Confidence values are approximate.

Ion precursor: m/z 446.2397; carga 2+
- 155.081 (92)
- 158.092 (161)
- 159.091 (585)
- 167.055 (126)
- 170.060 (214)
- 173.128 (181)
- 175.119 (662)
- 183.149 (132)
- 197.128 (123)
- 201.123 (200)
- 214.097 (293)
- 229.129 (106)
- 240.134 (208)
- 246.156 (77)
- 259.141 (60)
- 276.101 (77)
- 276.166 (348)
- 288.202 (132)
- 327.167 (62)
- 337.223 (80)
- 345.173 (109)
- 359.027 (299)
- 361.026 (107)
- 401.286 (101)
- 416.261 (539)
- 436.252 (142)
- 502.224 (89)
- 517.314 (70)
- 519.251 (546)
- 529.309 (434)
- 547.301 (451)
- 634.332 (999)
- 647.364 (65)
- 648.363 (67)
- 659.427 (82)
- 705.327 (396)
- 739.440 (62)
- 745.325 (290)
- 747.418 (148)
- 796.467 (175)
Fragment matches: [(175.119, "y1"), (246.156, "y2"), (416.261, "y4"), (547.301, "y5"), (634.332, "y6"), (747.418, "y7"), (345.173, "b4"), (158.092, "y1-NH3"), (229.129, "y2-NH3"), (240.134, "b3-H2O"), (327.167, "b4-H2O"), (276.101, "int(SMG)")]
Top hit: GSLSMGLAR (99%)
Modifications: none; Elemental formula: C36H66N12O12S; Calculated monoisotopic mass: 890.4644 Da; Precursor error: +0.5 ppm; Intensity explained: 40%; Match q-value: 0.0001; From protein: UDP-N-acetylmuramoyl-tripeptide--D-alanyl-D-alanine ligase (murF, Q5LU75); Residues: 437-445; Protein's organism: Ruegeria pomeroyi; Neutral mass: 890.465 Da; Order not shown by the fragments: G1-S2, G6-L7

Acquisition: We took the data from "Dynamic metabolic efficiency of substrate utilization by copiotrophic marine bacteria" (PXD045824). The study covers Alteromonas macleodii and Ruegeria pomeroyi DSS-3. The sample: strain: DSS-3; material: cells; medium: acetate. enzyme=trypsin. Acquired on Orbitrap Fusion.